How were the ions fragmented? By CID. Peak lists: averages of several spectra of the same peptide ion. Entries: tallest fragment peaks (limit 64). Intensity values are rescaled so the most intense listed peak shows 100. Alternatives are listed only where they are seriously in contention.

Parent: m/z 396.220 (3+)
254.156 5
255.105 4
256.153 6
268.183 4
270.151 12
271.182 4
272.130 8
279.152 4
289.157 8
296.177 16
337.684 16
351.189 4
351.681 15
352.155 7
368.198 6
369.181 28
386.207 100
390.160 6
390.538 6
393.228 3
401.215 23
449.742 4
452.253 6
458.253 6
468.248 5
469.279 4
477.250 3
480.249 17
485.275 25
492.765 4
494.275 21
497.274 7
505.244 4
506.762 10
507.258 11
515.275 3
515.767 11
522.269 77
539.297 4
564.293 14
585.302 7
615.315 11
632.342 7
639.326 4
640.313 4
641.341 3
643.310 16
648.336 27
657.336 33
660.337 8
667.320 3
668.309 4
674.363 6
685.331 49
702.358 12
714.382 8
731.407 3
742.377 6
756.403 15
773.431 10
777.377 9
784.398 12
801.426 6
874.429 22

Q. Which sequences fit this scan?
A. RRPEYVPNR
Posterior probability: 99%

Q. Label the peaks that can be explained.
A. y2 (289.157), y3 (386.207), y4 (485.275), y5 (648.336), y6 (777.377), y7 (874.429), y8^2+ (515.767), b4 (539.297), b4^2+ (270.151), b5 (702.358), b5^2+ (351.681), b6 (801.426), b6^2+ (401.215), b7^2+ (449.742), b8^2+ (506.762), y2-17 (272.130), y3-18 (368.198), y3-17 (369.181), y4-17 (468.248), y8-17^2+ (507.258), b2-17 (296.177), b3-17 (393.228), b4-17 (522.269), b5-17 (685.331), b6-17 (784.398), a5 (674.363), a6 (773.431), parent-17^3+ (390.538), internal RP (254.156), internal PEY (390.160)